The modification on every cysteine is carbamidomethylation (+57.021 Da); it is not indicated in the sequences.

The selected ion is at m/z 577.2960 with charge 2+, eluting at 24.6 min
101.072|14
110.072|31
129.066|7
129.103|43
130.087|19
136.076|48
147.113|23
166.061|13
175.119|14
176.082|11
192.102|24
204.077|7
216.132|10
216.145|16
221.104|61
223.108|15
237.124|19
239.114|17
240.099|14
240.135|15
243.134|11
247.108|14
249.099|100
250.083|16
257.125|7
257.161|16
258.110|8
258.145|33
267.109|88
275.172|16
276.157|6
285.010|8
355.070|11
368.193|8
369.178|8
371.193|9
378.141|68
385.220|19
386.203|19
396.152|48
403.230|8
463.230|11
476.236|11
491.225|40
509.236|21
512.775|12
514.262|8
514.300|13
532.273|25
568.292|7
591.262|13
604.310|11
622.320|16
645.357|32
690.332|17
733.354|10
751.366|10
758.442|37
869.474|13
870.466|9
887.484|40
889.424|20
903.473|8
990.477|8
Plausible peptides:
#1 EHELLEQQK, 99%
Theoretical neutral mass: 1152.5775 Da
Intensity explained: 68%
Protein: Splicing factor 3B subunit 2 (SF3B2, Q13435)
Protein's organism: Homo sapiens
Neutral mass: 1152.577 Da
Fragment ions:
101.072|14 "Imm-Q"
110.072|31 "Imm-H"
129.066|7 "none"
129.103|43 "y1-H2O"
130.087|19 "y1-NH3"
136.076|48 "none"
147.113|23 "y1"
166.061|13 "none"
175.119|14 "none"
176.082|11 "none"
192.102|24 "none"
204.077|7 "none"
216.132|10 "none"
216.145|16 "none"
221.104|61 "none"
223.108|15 "none"
237.124|19 "none"
239.114|17 "a2"
240.099|14 "internal EQ-H2O"
240.135|15 "none"
243.134|11 "internal EL"
247.108|14 "none"
249.099|100 "b2-H2O"
250.083|16 "none"
257.125|7 "internal QQ"
257.161|16 "y2-H2O"
258.110|8 "internal EQ"
258.145|33 "y2-NH3"
267.109|88 "b2"
275.172|16 "y2"
276.157|6 "none"
285.010|8 "none"
355.070|11 "none"
368.193|8 "none"
369.178|8 "none"
371.193|9 "internal LEQ"
378.141|68 "b3-H2O"
385.220|19 "y3-H2O"
386.203|19 "y3-NH3"
396.152|48 "b3"
403.230|8 "y3"
463.230|11 "none"
476.236|11 "none"
491.225|40 "b4-H2O"
509.236|21 "b4"
512.775|12 "y8^2"
514.262|8 "y4-H2O"
514.300|13 "none"
532.273|25 "y4"
568.292|7 "parent-H2O^2"
591.262|13 "none"
604.310|11 "b5-H2O"
622.320|16 "b5"
645.357|32 "y5"
690.332|17 "none"
733.354|10 "b6-H2O"
751.366|10 "b6"
758.442|37 "y6"
869.474|13 "y7-H2O"
870.466|9 "y7-NH3"
887.484|40 "y7"
889.424|20 "none"
903.473|8 "none"
990.477|8 "none"

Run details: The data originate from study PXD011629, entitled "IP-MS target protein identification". Digest: trypsin. Fragmented using HCD.